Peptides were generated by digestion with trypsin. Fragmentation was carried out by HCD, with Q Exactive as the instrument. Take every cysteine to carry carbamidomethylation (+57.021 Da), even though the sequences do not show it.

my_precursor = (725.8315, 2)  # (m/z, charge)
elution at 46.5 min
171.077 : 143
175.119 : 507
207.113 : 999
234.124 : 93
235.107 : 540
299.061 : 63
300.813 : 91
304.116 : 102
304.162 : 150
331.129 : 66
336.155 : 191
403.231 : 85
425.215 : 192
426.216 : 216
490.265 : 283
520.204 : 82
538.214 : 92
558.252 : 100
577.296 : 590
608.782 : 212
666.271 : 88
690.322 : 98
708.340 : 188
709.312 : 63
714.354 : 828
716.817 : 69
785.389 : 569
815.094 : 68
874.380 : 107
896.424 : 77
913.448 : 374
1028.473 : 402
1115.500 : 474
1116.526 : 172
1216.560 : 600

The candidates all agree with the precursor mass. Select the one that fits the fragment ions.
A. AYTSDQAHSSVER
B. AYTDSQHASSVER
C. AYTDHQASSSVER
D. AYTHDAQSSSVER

Chosen: A (AYTSDQAHSSVER). A count of matched b and y ions gives 19 for A, 17 for B, 13 for C and 13 for D.

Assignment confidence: firm
Explained peaks:
a(2)	207.113
y(6)	714.354
y(11)	1216.560
y(5)	577.296
y(7)	785.389
b(2)	235.107
y(1)	175.119
y(10)	1115.500
y(9)	1028.473
y(8)	913.448
y(4)	490.265
y(11)++	608.782
b(3)	336.155
y(2)	304.162
b(8)	874.380
int. TSD	304.116
y(10)++	558.252
y(12)++	690.322
b(5)	538.214
b(6)	666.271
y(3)	403.231
b(5)-H2O	520.204
y(8)-NH3	896.424
precursor-H2O++	716.817